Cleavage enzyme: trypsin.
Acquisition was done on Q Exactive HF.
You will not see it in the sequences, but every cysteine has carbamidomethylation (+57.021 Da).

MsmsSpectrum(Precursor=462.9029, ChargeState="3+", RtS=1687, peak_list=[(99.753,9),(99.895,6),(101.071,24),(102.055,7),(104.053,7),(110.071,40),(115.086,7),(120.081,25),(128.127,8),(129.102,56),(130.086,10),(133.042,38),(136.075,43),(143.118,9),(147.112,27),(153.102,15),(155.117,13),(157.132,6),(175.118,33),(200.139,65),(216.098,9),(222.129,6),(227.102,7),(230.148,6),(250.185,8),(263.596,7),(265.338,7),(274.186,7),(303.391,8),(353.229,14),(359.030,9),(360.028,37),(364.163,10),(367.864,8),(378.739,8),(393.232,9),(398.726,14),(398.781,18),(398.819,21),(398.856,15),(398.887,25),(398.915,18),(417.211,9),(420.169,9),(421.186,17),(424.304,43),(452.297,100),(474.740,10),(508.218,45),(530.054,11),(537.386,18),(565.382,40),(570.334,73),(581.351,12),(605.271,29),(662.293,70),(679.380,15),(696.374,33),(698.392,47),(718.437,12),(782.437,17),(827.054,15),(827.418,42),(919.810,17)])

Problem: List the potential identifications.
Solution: RPVVICGPSGCGK (confident)

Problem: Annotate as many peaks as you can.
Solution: 147.112 y1; 364.163 y3; 421.186 y4; 508.218 y5; 605.271 y6; 662.293 y7; 353.229 b3; 452.297 b4; 565.382 b5; 782.437 b7; 129.102 y1-18; 130.086 y1-17; 274.186 b5-18^2+; 424.304 a4; 537.386 a5; 133.042 immonium C(cam)

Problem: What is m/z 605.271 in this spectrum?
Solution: The ion observed at m/z 605.271 is y6. It represents the last 6 residues (PSGCGK), charge 1+.